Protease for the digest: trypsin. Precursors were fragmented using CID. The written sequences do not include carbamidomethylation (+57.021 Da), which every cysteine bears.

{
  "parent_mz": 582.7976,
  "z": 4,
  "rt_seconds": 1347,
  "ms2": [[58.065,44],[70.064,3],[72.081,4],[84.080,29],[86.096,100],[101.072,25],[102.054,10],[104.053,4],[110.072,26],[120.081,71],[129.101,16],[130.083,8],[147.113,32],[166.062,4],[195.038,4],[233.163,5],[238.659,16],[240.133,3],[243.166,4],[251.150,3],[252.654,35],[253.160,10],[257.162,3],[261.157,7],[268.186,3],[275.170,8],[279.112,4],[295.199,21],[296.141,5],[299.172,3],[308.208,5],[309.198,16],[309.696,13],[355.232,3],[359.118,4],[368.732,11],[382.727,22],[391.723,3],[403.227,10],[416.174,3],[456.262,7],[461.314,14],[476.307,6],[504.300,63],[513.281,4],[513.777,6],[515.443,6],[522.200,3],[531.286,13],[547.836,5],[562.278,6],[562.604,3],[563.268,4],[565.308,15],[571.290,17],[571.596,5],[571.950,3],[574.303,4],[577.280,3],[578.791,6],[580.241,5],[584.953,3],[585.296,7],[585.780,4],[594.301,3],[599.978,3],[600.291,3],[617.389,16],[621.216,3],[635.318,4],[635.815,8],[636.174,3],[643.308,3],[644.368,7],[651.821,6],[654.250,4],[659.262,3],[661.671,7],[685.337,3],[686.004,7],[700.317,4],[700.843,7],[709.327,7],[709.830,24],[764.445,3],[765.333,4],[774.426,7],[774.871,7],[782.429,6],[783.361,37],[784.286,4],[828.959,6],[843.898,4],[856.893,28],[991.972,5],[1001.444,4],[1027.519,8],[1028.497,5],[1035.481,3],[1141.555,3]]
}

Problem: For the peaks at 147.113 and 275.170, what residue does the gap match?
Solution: Spacing 128.057 -> glutamine (Q), residue mass 128.059.

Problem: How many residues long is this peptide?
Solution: It has 19 residues.

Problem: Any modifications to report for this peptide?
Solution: No, there is none to report.

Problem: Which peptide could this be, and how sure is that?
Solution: IRPHIFFDDQMFHIQGAQK
Probability correct: 0.99
Other contenders: nothing close

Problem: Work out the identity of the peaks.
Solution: imm L/I = 86.096, imm F = 120.081, b4 = 504.300, b4++ = 252.654, y1 = 147.113, imm K-NH3 = 84.080, imm H = 110.072, imm Q = 101.072, b6++ = 382.727, b9++ = 571.290, y1-H2O = 129.101, b5 = 617.389, b5++ = 309.198, y5 = 531.286, y4 = 403.227, y2 = 275.170, b17++ = 1027.519, y6 = 644.368, b16+++ = 661.671, y12++ = 709.327, b11++ = 700.843, b7++ = 456.262, IF internal = 261.157, b13+++ = 562.278, b8++ = 513.777, y11++ = 651.821, a4 = 476.307, b16++ = 991.972, IF-CO internal = 233.163, DDQ internal = 359.118, imm M = 104.053, y10-NH3++ = 585.780, b10++ = 635.318, y12-H2O++ = 700.317, MFH internal = 416.174, b6 = 764.445, y2-H2O = 257.162, b17+++ = 685.337, y11-NH3++ = 643.308, imm P = 70.064, y10++ = 594.301, HI internal = 251.150, b14+++ = 599.978, IQG internal = 299.172, DQMF internal = 522.200

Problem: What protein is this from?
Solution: 5'-nucleotidase, cytosolic IB (NT5C1B, F7AJ59), residues 572 to 590.

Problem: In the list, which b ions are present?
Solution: b4, b5, b6, b7, b8, b9, b10, b11, b13, b14, b16 and b17.

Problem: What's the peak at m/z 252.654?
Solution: m/z 252.654 is identified as b4++, representing the first 4 residues (IRPH), charge 2+.

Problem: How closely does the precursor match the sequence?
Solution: By calculation the m/z is 582.7981, which means an error of -0.9 ppm.